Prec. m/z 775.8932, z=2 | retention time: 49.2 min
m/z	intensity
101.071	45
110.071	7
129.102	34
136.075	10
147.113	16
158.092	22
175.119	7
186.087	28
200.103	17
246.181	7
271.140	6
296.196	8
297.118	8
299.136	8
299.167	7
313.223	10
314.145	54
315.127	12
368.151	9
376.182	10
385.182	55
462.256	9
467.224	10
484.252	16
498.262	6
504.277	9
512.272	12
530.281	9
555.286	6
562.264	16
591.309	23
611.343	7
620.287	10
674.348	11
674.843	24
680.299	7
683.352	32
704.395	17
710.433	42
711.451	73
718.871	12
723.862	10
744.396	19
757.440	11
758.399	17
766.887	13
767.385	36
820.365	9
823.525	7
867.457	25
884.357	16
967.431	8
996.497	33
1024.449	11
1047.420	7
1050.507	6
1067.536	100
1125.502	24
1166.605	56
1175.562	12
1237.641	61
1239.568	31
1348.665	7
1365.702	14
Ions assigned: 101.071 (Q immonium), 129.102 (y1-H2O), 136.075 (Y immonium), 147.113 (y1), 158.092 (a2), 186.087 (b2), 200.103 (internal AQ), 271.140 (internal AQA), 297.118 (b3-NH3), 314.145 (b3), 376.182 (y3), 385.182 (b4), 467.224 (b5-NH3), 484.252 (b5), 504.277 (y4), 555.286 (b6), 591.309 (y5), 674.348 (y12-H2O++), 674.843 (y12-NH3++), 683.352 (y12++), 704.395 (y6), 718.871 (y13++), 766.887 (precursor-H2O++), 767.385 (precursor-NH3++), 867.457 (y7), 996.497 (y8), 1050.507 (y9-NH3), 1067.536 (y9), 1166.605 (y10), 1237.641 (y11), 1348.665 (y12-NH3), 1365.702 (y12)
ID: NAQAVAEYLSKNDK
How sure: 0.99
Modified residues: none
Calculated monoisotopic mass: 1549.7736 Da
Intensity explained: 65%
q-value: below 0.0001
Neutral mass: 1549.772 Da
Order not shown by the fragments: N12-D13
Further peaks fit a co-eluting peptide: TLHPDNM[Oxidation]AAGPASYGM[Oxidation]TDTMGR/3 at m/z 776.00, with 175.119 (y1), 680.299 (y6), 884.357 (y8), 967.431 (b9), 1024.449 (b10), 1047.420 (y9)

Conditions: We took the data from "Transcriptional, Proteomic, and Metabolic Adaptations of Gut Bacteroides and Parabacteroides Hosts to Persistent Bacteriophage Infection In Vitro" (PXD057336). enzyme=trypsin. Recorded with HCD fragmentation (instrument: Orbitrap Exploris 480).